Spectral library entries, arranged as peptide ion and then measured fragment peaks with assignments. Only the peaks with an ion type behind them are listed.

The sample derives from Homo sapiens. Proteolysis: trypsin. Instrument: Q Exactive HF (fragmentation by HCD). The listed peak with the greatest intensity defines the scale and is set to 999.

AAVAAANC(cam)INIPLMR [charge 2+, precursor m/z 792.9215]
143.08 399 b2
171.11 198 internal AV
214.12 284 internal AAA
242.15 734 b3
313.19 315 b4
384.22 252 b5
499.27 167 y4-NH3
516.30 999 y4
629.38 205 y5
743.42 462 y6
856.50 299 y7
1016.54 424 y8
1130.58 724 y9
1201.62 952 y10
1272.64 432 y11
1343.69 247 y12
Assignment confidence: 0.99

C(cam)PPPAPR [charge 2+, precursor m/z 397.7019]
112.09 43 imm R-NH3
133.04 507 a1
158.09 39 y1-NH3
175.12 115 y1
195.11 56 internal PP
220.63 85 y4^2+
230.10 230 a2
240.08 65 b2-H2O
255.14 121 y2-NH3
258.09 33 b2
266.15 56 internal PPA
269.16 406 y5^2+
272.17 114 y2
317.69 152 y6^2+
343.21 38 y3
355.14 86 b3
388.70 60 precursor-H2O^2+
440.26 503 y4
520.29 75 y5-NH3
537.32 999 y5
634.37 61 y6
Assignment confidence: 0.99

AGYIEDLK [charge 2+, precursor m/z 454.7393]
101.07 51 a2
102.06 51 imm E
129.07 92 b2
129.10 243 y1-H2O
130.09 154 y1-NH3
136.08 999 imm Y
147.11 307 y1
242.19 30 y2-H2O
245.08 35 internal ED
260.20 172 y2
274.12 32 b3-H2O
292.13 42 b3
358.16 97 internal IED
375.22 38 y3
486.25 35 y4-H2O
504.26 97 y4
617.35 96 y5
780.41 52 y6
837.43 50 y7
Assignment confidence: 0.99